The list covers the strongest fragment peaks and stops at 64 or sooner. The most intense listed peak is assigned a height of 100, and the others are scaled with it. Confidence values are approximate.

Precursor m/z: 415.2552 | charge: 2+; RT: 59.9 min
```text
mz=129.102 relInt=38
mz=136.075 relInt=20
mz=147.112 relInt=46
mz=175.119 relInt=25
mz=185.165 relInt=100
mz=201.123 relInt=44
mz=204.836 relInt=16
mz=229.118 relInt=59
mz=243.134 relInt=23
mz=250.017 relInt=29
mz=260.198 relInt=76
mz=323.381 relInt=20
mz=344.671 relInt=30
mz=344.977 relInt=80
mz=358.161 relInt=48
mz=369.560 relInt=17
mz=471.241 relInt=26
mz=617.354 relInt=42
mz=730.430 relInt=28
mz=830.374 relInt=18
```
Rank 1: VLDLELK
Assignment confidence: more likely than not
Runners-up: -
Measured neutral mass: 828.496 Da
Fragment annotation: 129.102 -> y1-H2O, 147.112 -> y1, 185.165 -> a2, 260.198 -> y2, 358.161 -> DLE internal, 617.354 -> y5, 730.430 -> y6

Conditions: Source organism: Homo sapiens. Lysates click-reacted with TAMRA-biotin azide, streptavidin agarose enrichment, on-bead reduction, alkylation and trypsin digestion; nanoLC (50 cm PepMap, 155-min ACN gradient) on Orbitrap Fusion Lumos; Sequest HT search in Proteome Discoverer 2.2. Sample conditions: strain: OSU-CLL; material: cells; treatment: alkyne-tagged analog 19; time: 2 h; extract: click-chemistry biotin azide streptavidin pull-down, tryptic digest. Proteins were cut into peptides with trypsin. Setup: Orbitrap Fusion Lumos, HCD.